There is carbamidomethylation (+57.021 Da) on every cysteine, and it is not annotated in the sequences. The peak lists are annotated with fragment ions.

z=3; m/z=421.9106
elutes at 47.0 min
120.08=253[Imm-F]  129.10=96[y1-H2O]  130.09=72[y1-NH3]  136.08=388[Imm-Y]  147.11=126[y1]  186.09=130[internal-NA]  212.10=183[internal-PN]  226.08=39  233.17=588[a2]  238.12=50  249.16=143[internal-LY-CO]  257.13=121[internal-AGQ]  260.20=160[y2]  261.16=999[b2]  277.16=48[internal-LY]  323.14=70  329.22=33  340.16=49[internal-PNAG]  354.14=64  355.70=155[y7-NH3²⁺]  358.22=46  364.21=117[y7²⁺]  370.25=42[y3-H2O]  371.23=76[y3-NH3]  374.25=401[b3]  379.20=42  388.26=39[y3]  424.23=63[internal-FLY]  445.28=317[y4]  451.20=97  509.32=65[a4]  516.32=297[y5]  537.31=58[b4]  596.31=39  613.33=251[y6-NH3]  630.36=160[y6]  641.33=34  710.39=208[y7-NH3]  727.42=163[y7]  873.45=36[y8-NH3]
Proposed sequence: IFLYPNAGQLK (0.99)
Modifications: none
Monoisotopic mass: 1262.7023 Da
Precursor error: +6.1 ppm
Intensity explained: 92%
Protein: Mitochondrial intermediate peptidase (MIPEP, Q99797)
Residues: 270-280
Protein's organism: Homo sapiens
Observed mass: 1262.710 Da

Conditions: This sample is of Homo sapiens origin. Proteins were proteolysed with trypsin. Fragmentation technique: HCD.